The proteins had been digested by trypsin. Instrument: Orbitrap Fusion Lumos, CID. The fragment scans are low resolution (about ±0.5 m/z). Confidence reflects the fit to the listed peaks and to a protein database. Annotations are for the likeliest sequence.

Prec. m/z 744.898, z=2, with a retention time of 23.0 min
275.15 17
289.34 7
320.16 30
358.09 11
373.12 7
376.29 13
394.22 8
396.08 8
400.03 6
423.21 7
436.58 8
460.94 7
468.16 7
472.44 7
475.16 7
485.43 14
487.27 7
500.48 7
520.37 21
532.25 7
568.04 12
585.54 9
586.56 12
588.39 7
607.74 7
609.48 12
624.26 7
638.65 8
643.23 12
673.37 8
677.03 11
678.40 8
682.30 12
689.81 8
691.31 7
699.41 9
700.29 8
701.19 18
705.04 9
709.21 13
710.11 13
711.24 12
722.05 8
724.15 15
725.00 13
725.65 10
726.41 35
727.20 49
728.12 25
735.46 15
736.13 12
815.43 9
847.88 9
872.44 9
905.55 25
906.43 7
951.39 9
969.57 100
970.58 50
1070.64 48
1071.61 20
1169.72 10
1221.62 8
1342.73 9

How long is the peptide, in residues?
Residue count: 13.

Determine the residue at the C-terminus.
The residue is lysine (K).

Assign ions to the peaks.
969.57 y8
970.58 y8 isotope
1070.64 y9
726.41 a7
320.16 b3
520.37 b5
1071.61 y9 isotope
735.46 y6
485.43 y8(2+)
736.13 prec-H2O(2+)
1169.72 y10
1342.73 b12
585.54 y10(2+)
872.44 y7
487.27 y4

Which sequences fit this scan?
GYVVTPHTM(+15.99)NLLK (99%)

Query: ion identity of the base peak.
m/z 969.57 = y8; the last 8 residues (PHTMNLLK), charge 1+.

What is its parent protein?
Glutamine--tRNA ligase (QARS1, P47897), residues 242 to 254.

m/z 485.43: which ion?
The signal at m/z 485.43 corresponds to y8(2+), namely the last 8 residues (PHTMNLLK), charge 2+.